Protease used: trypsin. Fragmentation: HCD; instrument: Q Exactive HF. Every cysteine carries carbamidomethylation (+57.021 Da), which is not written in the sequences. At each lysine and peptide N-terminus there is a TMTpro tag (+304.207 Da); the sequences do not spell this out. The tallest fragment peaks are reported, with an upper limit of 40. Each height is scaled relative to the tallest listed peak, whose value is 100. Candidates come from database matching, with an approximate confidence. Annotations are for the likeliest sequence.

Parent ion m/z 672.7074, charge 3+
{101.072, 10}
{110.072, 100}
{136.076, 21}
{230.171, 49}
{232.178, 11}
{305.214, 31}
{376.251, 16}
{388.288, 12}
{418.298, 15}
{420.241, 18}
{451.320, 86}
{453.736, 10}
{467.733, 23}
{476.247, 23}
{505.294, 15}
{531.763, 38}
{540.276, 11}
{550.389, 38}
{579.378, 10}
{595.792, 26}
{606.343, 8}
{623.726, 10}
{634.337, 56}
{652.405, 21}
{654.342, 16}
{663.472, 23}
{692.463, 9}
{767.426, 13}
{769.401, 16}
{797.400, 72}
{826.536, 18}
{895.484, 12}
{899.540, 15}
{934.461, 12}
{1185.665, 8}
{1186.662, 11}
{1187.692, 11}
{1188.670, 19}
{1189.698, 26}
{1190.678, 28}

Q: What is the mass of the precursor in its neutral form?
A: 2015.100 Da, from (m/z − 1.00728) × 3.

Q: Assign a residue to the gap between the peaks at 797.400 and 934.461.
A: The gap equals 137.061 and corresponds to histidine (H), which has a residue mass of 137.059.

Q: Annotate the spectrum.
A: 451.320 [y1], 550.389 [y2], 663.472 [y3], 826.536 [y4], 376.251 [b1], 505.294 [b2], 634.337 [b3], 797.400 [b4], 934.461 [b5], 467.733 [b5(2+)], 531.763 [b6(2+)], 595.792 [b7(2+)], 606.343 [a3], 769.401 [a4], 101.072 [immonium Q], 110.072 [immonium H], 136.076 [immonium Y], 305.214 [cleaved tag]

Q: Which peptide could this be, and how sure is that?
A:
1. AEEYHQQYLVK [very high, 99%]

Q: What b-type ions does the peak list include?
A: b1, b2, b3, b4, b5, b6 and b7.

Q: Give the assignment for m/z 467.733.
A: The identity of the m/z 467.733 peak is b5(2+): the first 5 residues (AEEYH), charge 2+.